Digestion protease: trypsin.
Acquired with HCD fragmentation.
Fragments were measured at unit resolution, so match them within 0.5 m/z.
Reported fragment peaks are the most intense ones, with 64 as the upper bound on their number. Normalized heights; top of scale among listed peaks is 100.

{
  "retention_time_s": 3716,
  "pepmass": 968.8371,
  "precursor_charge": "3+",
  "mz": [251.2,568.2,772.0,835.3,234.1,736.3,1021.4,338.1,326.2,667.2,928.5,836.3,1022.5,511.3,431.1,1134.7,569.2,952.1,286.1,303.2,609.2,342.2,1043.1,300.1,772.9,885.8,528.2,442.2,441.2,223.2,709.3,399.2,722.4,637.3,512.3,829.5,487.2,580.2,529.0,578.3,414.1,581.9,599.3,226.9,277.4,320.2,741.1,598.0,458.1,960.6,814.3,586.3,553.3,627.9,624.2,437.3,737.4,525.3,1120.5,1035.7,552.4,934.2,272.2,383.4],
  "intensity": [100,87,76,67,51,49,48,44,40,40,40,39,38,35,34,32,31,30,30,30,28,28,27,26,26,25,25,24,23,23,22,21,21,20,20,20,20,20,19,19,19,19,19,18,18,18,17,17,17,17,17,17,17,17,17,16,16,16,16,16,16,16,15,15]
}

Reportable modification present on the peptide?
No modifications to list.

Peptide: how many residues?
Peptide length = 25 residues.

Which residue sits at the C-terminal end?
Arginine, symbol R.

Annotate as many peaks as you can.
303.2 [y2+ +QR], 431.1 [y3+ +Q], 568.2 [y4+ +H], 667.2 [y5+ +V], 814.3 [y6+ +F], 928.5 [y7+ +N], 772.0 [y13++], 829.5 [y14++ +D], 885.8 [y15++ +I], 1035.7 [y17++ +WI], 251.2 [b2+ +IH], 338.1 [b3+ +S], 580.2 [b5+ +LE], 637.3 [b6+ +G], 736.3 [b7+ +V], 835.3 [b8+ +V], 1021.4 [b9+ +W], 511.3 [b9++], 624.2 [b11++ +II], 286.1 [y2-NH3+], 414.1 [y3-NH3+], 609.2 [y10++ or a6+], 1134.7 [y19++ or b10+], 569.2 [y4+ iso1], 737.4 [b7+ iso1], 836.3 [b8+ iso1], 1022.5 [b9+ iso1]

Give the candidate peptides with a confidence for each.
IHSLEGVVWIIDPIDGTMNFVHQQR (99%)

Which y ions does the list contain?
y2, y3, y4, y5, y6, y7, y13, y14, y15 and y17.